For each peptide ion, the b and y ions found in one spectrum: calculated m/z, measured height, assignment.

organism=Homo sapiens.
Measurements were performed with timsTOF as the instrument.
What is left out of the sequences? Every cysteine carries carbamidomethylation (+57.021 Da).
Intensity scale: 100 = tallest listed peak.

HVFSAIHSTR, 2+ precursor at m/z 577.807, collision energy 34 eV
• 237.135 — 42.6 [b2],
• 363.199 — 28.7 [y3],
• 500.258 — 14.6 [y4],
• 613.342 — 30.9 [y5],
• 655.356 — 10.5 [b6],
• 684.379 — 22.5 [y6],
• 771.411 — 23.6 [y7],
• 792.415 — 12.0 [b7],
• 879.447 — 3.3 [b8],
• 918.479 — 100.0 [y8],
• 1017.548 — 24.4 [y9]

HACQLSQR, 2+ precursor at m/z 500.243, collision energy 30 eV
• 209.103 — 58.2 [b2],
• 369.134 — 39.2 [b3],
• 497.193 — 34.0 [b4],
• 503.294 — 58.2 [y4],
• 610.277 — 20.9 [b5],
• 631.352 — 27.4 [y5],
• 791.383 — 80.4 [y6],
• 862.420 — 100.0 [y7]

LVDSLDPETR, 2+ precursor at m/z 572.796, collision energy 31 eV
• 328.187 — 29.7 [b3],
• 502.262 — 68.0 [y4],
• 617.289 — 100.0 [y5],
• 730.373 — 46.5 [y6],
• 817.405 — 36.6 [y7],
• 869.425 — 32.6 [b8],
• 932.432 — 12.2 [y8]

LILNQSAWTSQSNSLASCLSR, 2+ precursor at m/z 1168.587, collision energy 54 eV
• 262.151 — 73.3 [y2],
• 582.361 — 100.0 [b5],
• 669.393 — 71.4 [b6],
• 740.430 — 82.9 [b7],
• 806.419 — 30.5 [y7],
• 1309.616 — 44.8 [y12],
• 1410.664 — 40.9 [y13]

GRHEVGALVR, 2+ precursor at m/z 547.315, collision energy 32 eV
• 351.189 — 34.2 [b3],
• 480.231 — 23.6 [b4],
• 515.330 — 58.3 [y5],
• 579.300 — 39.2 [b5],
• 614.398 — 100.0 [y6],
• 636.321 — 28.1 [b6],
• 707.358 — 57.8 [b7],
• 743.441 — 31.7 [y7],
• 820.442 — 14.1 [b8],
• 880.500 — 45.2 [y8],
• 919.511 — 5.0 [b9]

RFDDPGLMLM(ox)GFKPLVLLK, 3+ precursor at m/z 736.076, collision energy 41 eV
• 304.177 — 48.5 [b2],
• 373.281 — 36.2 [y3],
• 401.198 — 65.6 [b7++],
• 419.204 — 41.1 [b3],
• 466.718 — 70.6 [b8++],
• 472.349 — 32.5 [y4],
• 507.839 — 51.5 [y9++],
• 523.260 — 100.0 [b9++],
• 534.231 — 79.7 [b4],
• 581.357 — 31.9 [y10++],
• 631.283 — 6.1 [b5],
• 682.486 — 60.1 [y6],
• 688.305 — 91.4 [b6],
• 703.419 — 39.9 [y12++],
• 801.389 — 63.2 [b7],
• 810.581 — 27.0 [y7],
• 811.397 — 33.1 [b14++],
• 867.939 — 62.0 [b15++],
• 917.473 — 66.9 [b16++],
• 932.429 — 42.3 [b8],
• 957.650 — 32.5 [y8],
• 974.015 — 54.6 [b17++],
• 1014.671 — 29.4 [y9],
• 1045.514 — 26.4 [b9],
• 1192.549 — 32.5 [b10],
• 1396.639 — 35.6 [b12]